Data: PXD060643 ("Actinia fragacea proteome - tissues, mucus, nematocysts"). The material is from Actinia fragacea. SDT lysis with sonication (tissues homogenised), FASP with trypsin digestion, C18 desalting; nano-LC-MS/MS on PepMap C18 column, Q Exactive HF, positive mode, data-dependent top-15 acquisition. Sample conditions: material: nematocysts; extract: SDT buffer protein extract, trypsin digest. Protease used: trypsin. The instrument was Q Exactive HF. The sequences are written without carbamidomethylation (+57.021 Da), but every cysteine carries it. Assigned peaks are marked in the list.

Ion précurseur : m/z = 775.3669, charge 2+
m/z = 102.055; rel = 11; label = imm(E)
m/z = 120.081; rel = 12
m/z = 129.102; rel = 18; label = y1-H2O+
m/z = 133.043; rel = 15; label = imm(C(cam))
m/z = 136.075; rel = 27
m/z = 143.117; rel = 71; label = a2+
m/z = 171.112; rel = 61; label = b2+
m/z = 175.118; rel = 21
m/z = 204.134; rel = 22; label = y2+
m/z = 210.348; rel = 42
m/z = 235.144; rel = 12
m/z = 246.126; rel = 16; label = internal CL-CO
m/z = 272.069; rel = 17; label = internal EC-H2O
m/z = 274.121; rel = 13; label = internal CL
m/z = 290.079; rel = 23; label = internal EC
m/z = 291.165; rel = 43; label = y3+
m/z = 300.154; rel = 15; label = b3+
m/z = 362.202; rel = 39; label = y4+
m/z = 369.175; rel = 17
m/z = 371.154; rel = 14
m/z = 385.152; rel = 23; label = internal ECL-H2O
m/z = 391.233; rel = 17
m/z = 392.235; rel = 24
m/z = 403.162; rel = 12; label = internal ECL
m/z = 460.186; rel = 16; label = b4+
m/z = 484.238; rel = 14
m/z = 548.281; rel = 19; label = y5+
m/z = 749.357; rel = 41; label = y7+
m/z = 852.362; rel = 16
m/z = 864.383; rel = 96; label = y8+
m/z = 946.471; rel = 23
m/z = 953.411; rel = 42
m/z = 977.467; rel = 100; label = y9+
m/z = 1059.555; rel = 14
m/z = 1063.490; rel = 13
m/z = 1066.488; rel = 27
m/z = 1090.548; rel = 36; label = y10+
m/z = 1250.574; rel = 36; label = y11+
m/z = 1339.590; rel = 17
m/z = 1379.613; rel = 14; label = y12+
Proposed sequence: AVECLLDSNWASGK (0.99)
PTMs: only the fixed ones
Formula: C66H104N18O23S
Monoisotopic mass: 1548.7242 Da
Error: -3.2 ppm
Cleavages seen: 10 of 13
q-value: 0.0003
Precursor neutral mass: 1548.719 Da
Residues whose order the peaks leave open: A1-V2, S8-N9, G13-K14
Another precursor seems to contribute: IPDSAITASSMWDR, 2+, precursor 775.37. Ions: y1+ 175.118, b5+ 484.238, y7+ 852.362, y8+ 953.411, y9+ 1066.488, y12+ 1339.590